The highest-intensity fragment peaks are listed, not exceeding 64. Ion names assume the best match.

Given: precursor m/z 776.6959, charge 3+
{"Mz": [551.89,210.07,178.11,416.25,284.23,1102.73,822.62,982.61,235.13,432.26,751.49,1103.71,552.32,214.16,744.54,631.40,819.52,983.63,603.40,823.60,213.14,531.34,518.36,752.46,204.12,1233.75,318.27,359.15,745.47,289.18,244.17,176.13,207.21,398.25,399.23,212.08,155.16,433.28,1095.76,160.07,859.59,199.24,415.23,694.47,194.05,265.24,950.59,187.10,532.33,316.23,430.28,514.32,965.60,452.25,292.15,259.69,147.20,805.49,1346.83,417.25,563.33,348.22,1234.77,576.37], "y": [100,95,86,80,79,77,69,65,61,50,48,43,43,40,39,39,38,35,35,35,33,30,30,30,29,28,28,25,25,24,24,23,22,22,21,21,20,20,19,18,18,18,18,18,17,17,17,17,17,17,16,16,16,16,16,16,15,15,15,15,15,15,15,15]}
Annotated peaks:
147.20	y1
155.16	b2
244.17	y2-NH3
259.69	b5²⁺
284.23	b3
316.23	b6²⁺
318.27	y3
415.23	y4-NH3
430.28	b8²⁺
432.26	y4
433.28	y4 M+1
514.32	y5-NH3
518.36	b5
531.34	y5
551.89	b10²⁺
631.40	b6
694.47	y6
744.54	b7
751.49	y7
752.46	y7 M+1
805.49	y8-NH3
822.62	y8
823.60	y8 M+1
859.59	b8
965.60	y17-H2O²⁺ or y9-NH3
982.61	y9
983.63	y9 M+1
1095.76	y10
1102.73	b10
1103.71	b10 M+1
1233.75	b11
1234.77	b11 M+1
1346.83	b12
Ranked matches:
1. PGEPHLIDQDMLC[Carbamidomethyl]AGYVNGNK (99%)
Formula: C99H154N28O33S2 | Theoretical neutral mass: 2327.0675 Da | Mass error: -0.7 ppm | Matched intensity: 54% | Cleavages seen: 16 of 20 | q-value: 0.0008 | Observed mass: 2327.066 Da | Residues the ladder does not order: P1-G2, P4-H5, Q9-D10, G19-N20

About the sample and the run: The peptides come from proteins digested with trypsin. Fragment ions were generated by HCD. Fragments were measured at unit resolution, so match them within 0.5 m/z.